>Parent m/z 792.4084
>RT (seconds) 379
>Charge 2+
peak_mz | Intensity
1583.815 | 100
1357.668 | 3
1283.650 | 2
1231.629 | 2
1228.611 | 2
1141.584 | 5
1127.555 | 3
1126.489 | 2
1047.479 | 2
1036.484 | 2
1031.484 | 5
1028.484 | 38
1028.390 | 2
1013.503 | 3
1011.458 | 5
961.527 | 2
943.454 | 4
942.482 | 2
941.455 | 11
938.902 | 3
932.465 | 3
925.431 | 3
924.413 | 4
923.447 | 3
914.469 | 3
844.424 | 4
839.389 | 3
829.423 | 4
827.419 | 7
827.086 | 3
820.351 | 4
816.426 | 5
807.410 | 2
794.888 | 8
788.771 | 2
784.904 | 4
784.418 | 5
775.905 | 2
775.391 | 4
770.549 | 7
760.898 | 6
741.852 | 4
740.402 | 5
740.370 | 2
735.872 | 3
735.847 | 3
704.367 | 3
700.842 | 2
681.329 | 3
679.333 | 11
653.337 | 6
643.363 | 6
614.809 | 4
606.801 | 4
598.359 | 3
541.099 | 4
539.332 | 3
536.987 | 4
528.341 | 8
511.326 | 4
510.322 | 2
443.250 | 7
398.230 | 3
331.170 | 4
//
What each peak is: 653.34 = y5 | 740.37 = y6 +S | 827.42 = y7 +S | 941.46 = y8 +N | 1028.48 = y9 +S | 1141.58 = y10 +I | 1228.61 = y11 +S | 614.81 = y11++ | 1357.67 = y12 +E | 679.33 = y12++ | 735.87 = y13++ +L | 443.25 = b4 | 643.36 = b6 +IS | 923.45 = y8-H2O | 924.41 = y8-NH3 | 1011.46 = y9-NH3 | 914.47 = b9-NH3 | 1583.82 = p
Suggested sequence: LLESISNSSNNIHR
Assignment confidence: 0.99
Other possibilities: none found
Modified residues: none
Calculated mass: 1582.8063 Da
Cleavages seen: 9 of 13
Protein: Protein maelstrom homolog (Mael, Q8BVN9)
Position in protein: 396-409
Species: Mus musculus

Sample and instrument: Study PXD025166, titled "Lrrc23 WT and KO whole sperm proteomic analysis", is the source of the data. Organism of origin: Mus musculus. The sample: material: sperm; genotype: wild type; extract: urea lysate, trypsin digest. The peptides come from proteins digested with trypsin. Measurements were performed with timsTOF Pro as the instrument.